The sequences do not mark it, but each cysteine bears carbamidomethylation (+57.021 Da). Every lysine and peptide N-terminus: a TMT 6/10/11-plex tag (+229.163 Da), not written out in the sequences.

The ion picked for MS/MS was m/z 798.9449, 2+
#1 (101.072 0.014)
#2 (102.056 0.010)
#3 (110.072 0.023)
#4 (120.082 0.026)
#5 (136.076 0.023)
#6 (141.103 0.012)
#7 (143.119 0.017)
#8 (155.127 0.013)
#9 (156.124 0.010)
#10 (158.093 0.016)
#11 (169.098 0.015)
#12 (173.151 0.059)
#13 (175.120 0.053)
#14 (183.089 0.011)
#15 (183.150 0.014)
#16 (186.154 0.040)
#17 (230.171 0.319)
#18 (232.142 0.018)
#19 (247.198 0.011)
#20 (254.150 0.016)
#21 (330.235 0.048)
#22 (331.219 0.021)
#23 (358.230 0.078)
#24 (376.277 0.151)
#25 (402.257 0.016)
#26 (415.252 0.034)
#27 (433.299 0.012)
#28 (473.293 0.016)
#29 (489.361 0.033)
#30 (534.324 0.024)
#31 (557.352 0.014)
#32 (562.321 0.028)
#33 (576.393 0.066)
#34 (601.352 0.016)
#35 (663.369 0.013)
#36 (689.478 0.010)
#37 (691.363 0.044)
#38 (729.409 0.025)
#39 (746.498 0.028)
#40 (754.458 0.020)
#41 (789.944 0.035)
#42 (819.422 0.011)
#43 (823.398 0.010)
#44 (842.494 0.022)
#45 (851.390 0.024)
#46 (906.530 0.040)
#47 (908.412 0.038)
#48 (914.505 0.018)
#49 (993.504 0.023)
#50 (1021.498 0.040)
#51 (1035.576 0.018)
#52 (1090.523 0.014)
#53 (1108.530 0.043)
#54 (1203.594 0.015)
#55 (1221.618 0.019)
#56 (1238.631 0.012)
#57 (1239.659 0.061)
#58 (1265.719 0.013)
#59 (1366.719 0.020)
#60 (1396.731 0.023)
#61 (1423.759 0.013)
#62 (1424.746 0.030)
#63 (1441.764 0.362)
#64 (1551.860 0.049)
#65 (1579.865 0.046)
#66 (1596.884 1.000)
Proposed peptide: QGFECGLSIK - almost certain
PTMs: only the fixed ones
Share of listed intensity explained: 68%
Backbone bonds with an ion: 9 of 9
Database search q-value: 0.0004
Source protein: Translation initiation factor IF-2 (infB, Q0K9B9)
Protein positions: 930-939
Residues whose order the peaks leave open: none
Peaks accounted for: {"imm Q": 101.072, "imm E": 102.056, "imm F": 120.082, "intact tag": 230.171, "a1+": 330.235, "b1+": 358.230, "y1+": 376.277, "b2+": 415.252, "y2+": 489.361, "a3+": 534.324, "b3+": 562.321, "y3+": 576.393, "a4+": 663.369, "y4+": 689.478, "b4+": 691.363, "y5+": 746.498, "parent-H2O++": 789.944, "a5+": 823.398, "b5+": 851.390, "y6+": 906.530, "b6+": 908.412, "a7+": 993.504, "b7+": 1021.498, "y7+": 1035.576, "b8-H2O+": 1090.523, "b8+": 1108.530, "b9-H2O+": 1203.594, "b9+": 1221.618, "y9+": 1239.659, "parent+": 1596.884}

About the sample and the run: The sample was sourced from Cupriavidus necator H16. Experimental condition: strain: H16; material: cells. enzyme=trypsin. Analysis was carried out on Q Exactive. Where isotope peaks gave a fragment's charge, it was converted to its singly charged m/z.